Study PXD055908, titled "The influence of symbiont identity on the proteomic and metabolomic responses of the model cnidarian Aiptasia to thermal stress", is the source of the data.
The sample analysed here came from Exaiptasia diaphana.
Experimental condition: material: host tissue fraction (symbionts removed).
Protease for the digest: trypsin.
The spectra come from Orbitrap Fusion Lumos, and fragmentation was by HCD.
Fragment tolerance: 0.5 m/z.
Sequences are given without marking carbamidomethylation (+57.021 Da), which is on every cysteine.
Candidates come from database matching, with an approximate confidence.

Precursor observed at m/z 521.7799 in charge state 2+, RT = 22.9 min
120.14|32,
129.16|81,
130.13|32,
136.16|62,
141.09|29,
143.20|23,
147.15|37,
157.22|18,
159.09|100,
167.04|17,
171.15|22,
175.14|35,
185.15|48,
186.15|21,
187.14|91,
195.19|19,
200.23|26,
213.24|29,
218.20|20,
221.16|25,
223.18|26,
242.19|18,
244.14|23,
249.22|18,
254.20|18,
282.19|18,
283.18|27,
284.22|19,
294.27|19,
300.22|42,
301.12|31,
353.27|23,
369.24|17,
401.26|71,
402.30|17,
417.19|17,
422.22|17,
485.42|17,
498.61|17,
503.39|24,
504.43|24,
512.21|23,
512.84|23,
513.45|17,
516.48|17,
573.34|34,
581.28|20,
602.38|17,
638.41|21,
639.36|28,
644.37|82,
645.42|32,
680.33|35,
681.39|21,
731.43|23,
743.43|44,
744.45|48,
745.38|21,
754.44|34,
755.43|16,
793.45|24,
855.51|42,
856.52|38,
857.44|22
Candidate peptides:
* SVLVAGDPER 99%
Modified residues: none | Precursor error: -0.2 ppm | Bond coverage: 6 of 9 | Source protein: Malate dehydrogenase (A0A913WYX6) | Position in protein: 334-343
Explained peaks: 159.09: a2; 187.14: b2; 644.37: y6; 401.26: y3; 743.43: y7; 300.22: b3; 856.52: y8; 175.14: y1; 573.34: y5; 645.42: y6 isotope; 512.84: parent-H2O 2+; 857.44: y8 isotope; 157.22: y1-H2O; 282.19: b3-H2O; 402.30: y3 isotope